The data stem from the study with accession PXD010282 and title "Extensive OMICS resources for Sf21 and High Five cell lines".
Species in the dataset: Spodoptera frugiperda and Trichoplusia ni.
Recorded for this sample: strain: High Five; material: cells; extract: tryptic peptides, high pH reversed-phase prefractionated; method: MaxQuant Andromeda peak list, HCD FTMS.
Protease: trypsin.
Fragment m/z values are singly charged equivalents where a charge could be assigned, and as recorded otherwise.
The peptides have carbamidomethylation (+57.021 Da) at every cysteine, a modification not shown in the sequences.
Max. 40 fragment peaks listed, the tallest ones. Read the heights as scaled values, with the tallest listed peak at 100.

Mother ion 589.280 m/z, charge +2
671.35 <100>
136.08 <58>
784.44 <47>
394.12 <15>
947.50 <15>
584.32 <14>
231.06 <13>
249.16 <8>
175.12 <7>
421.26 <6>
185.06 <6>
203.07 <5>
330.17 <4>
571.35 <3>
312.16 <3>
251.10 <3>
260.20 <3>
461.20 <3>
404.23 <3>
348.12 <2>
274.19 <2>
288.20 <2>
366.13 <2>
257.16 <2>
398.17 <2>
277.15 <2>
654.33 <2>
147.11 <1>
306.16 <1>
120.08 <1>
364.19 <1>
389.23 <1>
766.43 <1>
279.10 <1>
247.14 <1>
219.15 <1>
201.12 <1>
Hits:
1) DDYISYFVR, 0.99
Mods: none
Theoretical neutral mass: 1176.5451 Da
Share of listed intensity explained: 91%
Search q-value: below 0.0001
Observed mass: 1176.545 Da
Order taken from the database: none
Peak labels: y5 (671.35) | immonium Y (136.08) | y6 (784.44) | b3 (394.12) | y7 (947.50) | y4 (584.32) | b2 (231.06) | int YI-CO (249.16) | y1 (175.12) | y3 (421.26) | a2 (203.07) | int SY (251.10) | y3-NH3 (404.23) | y2 (274.19) | a3 (366.13) | y2-NH3 (257.16) | int SYF (398.17) | int YI (277.15) | y5-NH3 (654.33) | immonium F (120.08) | int YIS (364.19) | y6-H2O (766.43) | int DY (279.10) | int FV (247.14) | int FV-CO (219.15) | int IS (201.12)